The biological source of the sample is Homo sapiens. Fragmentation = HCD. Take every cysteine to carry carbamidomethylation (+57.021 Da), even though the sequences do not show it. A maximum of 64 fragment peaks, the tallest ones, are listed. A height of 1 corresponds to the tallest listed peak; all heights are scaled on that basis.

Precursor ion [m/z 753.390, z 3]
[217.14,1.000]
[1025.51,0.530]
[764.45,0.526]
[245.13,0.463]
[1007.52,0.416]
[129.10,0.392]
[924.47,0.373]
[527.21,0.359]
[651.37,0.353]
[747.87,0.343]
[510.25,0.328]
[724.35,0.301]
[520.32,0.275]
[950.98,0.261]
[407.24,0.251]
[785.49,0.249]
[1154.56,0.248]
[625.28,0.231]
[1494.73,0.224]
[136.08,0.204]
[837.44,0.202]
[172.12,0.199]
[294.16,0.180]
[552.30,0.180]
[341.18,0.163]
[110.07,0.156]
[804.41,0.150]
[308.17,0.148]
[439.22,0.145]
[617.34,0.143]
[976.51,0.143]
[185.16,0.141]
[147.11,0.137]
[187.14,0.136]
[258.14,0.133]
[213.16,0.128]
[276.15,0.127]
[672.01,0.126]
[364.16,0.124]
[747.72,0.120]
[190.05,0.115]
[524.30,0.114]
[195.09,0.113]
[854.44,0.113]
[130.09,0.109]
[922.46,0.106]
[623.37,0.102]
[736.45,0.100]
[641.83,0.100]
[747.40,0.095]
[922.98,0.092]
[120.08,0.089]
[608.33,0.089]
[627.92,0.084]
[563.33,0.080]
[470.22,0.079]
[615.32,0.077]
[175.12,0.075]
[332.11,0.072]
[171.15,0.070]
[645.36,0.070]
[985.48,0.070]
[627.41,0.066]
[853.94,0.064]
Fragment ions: 110.07 -> immonium H, 129.10 -> y1-H2O+, 130.09 -> y1-NH3+, 136.08 -> immonium Y, 147.11 -> y1+, 185.16 -> VL-CO internal, 195.09 -> GH internal, 213.16 -> VL internal, 217.14 -> a2+, 245.13 -> b2+, 258.14 -> y2-H2O+, 276.15 -> y2+, 294.16 -> GHV internal, 308.17 -> IGH internal, 341.18 -> PDK internal, 407.24 -> IGHV internal, 439.22 -> y3+, 470.22 -> PDKE internal, 510.25 -> y4+, 524.30 -> a5+, 552.30 -> b5+, 608.33 -> b11-H2O++, 617.34 -> b11++, 623.37 -> a6+, 625.28 -> y5+, 641.83 -> y11++, 651.37 -> b6+, 672.01 -> y18+++, 724.35 -> y6+, 736.45 -> a7+, 747.40 -> precursor-H2O+++, 747.72 -> precursor-NH3+++, 747.87 -> y13++, 764.45 -> b7+, 804.41 -> y14++, 837.44 -> y7+, 853.94 -> y15++, 854.44 -> y15++ isotope, 922.46 -> y16++, 924.47 -> y8+, 950.98 -> y17++, 976.51 -> b9+, 1007.52 -> y18++, 1025.51 -> y9+, 1154.56 -> y10+, 1494.73 -> y13+
Candidate: MIIGHVLPDKETSLVDAYEK (prob. 0.90)
Modifications: none
Molecular formula: C101H164N24O32S
Calculated monoisotopic mass: 2257.1664 Da
Share of listed intensity explained: 82%
Bonds covered: 17 of 19
Observed mass: 2257.148 Da
Residues the ladder does not order: M1-I2, P8-D9